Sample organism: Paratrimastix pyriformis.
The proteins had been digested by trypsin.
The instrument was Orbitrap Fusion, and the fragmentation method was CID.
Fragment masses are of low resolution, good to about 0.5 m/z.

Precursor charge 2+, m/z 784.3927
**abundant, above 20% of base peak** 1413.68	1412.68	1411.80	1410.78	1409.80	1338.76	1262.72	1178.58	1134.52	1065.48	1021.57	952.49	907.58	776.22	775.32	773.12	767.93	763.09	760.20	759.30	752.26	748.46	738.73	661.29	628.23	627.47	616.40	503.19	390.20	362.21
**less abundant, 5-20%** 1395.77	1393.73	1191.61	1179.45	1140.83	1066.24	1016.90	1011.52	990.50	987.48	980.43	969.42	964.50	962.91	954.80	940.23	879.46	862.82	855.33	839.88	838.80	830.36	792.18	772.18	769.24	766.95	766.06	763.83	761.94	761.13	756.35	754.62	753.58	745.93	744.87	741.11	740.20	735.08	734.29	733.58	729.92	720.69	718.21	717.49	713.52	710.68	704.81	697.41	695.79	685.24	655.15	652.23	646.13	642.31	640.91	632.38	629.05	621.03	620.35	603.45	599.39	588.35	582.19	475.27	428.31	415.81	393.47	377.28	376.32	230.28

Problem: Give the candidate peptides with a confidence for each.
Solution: [TMT6plex]-C[Carbamidomethyl]LLC[Carbamidomethyl]MGGIQMR [near certain, 99%]

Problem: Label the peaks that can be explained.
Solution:
  952.49 y8
  503.19 b2
  775.32 prec-H2O²⁺
  1065.48 y9
  390.20 b1
  616.40 b3
  1178.58 y10
  1021.57 b7
  1134.52 b8
  661.29 y6
  362.21 a1
  748.46 a4
  1262.72 b9
  907.58 b5
  475.27 a2
  964.50 b6
  588.35 a3
  879.46 a5
  1179.45 y10 13C
  1393.73 b10